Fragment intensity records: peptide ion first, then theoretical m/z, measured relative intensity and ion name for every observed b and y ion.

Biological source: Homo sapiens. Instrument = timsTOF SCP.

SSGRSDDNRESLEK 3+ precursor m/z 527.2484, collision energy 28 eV
388.194;380 <b4>
438.233;682 <y7(2+)>
476.271;461 <y4>
488.216;447 <b9(2+)>
552.737;327 <b10(2+)>
590.253;581 <b6>
596.253;480 <b11(2+)>
596.776;394 <y10(2+)>
605.314;428 <y5>
652.795;394 <b12(2+)>
703.337;999 <y12(2+)>
705.280;413 <b7>
717.316;552 <b13(2+)>
819.323;327 <b8>
975.424;250 <b9>

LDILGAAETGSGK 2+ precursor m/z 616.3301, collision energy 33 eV
229.118;405 <b2>
291.166;188 <y3>
342.202;312 <b3>
348.188;204 <y4>
449.235;204 <y5>
455.286;190 <b4>
512.308;146 <b5>
578.278;358 <y6>
583.345;154 <b6>
649.315;291 <y7>
654.382;101 <b7>
720.352;280 <y8>
777.374;999 <y9>
783.425;51 <b8>
890.458;520 <y10>
1003.542;103 <y11>
1118.569;38 <y12>

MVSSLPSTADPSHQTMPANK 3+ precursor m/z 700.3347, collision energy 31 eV
429.246;999 <y4>
518.264;412 <b5>
560.286;477 <y5>
661.334;245 <y6>
699.328;432 <y13(2+)>
789.392;374 <y7>
791.370;155 <y15(2+)>
934.944;387 <y18(2+)>

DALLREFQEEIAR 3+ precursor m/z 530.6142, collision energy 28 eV
359.240;976 <y3>
488.283;999 <y4>
617.325;834 <y5>
645.844;818 <y10(2+)>
702.386;574 <y11(2+)>
745.384;496 <y6>
1021.495;338 <y8>

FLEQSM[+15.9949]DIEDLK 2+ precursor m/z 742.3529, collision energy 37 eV
260.197;483 <y2>
261.160;999 <b2>
375.224;700 <y3>
390.202;592 <b3>
504.266;472 <y4>
518.261;369 <b4>
605.293;451 <b5>
617.350;483 <y5>
732.377;353 <y6>
867.355;353 <b7>
879.413;472 <y7>
966.445;467 <y8>
1094.503;250 <y9>
1223.546;391 <y10>

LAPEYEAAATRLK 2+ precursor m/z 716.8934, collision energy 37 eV
260.197;441 <y2>
411.224;325 <b4>
416.298;423 <y3>
517.346;502 <y4>
574.287;999 <b5>
588.383;165 <y5>
659.420;527 <y6>
703.330;472 <b6>
730.457;509 <y7>
774.367;380 <b7>
859.500;668 <y8>
916.441;325 <b9>
1022.563;435 <y9>
1151.605;159 <y10>
1248.658;165 <y11>

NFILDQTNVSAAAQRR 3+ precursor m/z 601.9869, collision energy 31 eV
262.119;371 <b2>
375.203;634 <b3>
429.749;31 <y8(2+)>
486.770;209 <y9(2+)>
488.287;868 <b4>
537.294;334 <y10(2+)>
601.323;518 <y11(2+)>
603.314;387 <b5>
658.837;999 <y12(2+)>
672.390;321 <y6>
715.379;580 <y13(2+)>
759.422;197 <y7>
771.921;861 <y14(2+)>
845.455;200 <y15(2+)>
858.490;297 <y8>

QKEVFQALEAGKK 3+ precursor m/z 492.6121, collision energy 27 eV
275.208;524 <y2>
386.203;500 <b3>
416.222;826 <b7(2+)>
472.764;435 <b8(2+)>
496.282;346 <y9(2+)>
532.309;569 <y5>
537.285;673 <b9(2+)>
545.816;406 <y10(2+)>
601.314;588 <b11(2+)>
610.338;549 <y11(2+)>
645.393;504 <y6>
665.362;999 <b12(2+)>
831.436;321 <b7>
1073.563;297 <b9>

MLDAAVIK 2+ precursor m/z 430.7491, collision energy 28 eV
260.197;555 <y2>
359.265;166 <y3>
360.159;279 <b3>
430.302;439 <y4>
431.196;150 <b4>
501.340;187 <y5>
601.301;66 <b6>
616.366;999 <y6>
729.451;216 <y7>

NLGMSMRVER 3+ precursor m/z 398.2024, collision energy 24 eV
389.205;999 <y6(2+)>
403.230;565 <y3>
454.726;528 <y7(2+)>
483.236;688 <y8(2+)>
539.778;970 <y9(2+)>
889.438;376 <b8>

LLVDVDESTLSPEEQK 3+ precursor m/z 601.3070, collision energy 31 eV
315.658;981 <y5(2+)>
359.174;253 <y6(2+)>
441.271;734 <b4>
540.339;481 <b5>
630.309;951 <y5>
655.366;500 <b6>
717.341;289 <y6>
784.409;301 <b7>
830.425;999 <y7>
871.441;602 <b8>
972.488;451 <b9>
1018.505;427 <y9>

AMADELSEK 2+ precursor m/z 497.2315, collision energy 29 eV
276.155;315 <y2>
363.187;498 <y3>
389.149;230 <b4>
476.271;285 <y4>
518.192;362 <b5>
605.314;366 <y5>
631.276;373 <b6>
720.341;560 <y6>
791.378;999 <y7>
922.419;359 <y8>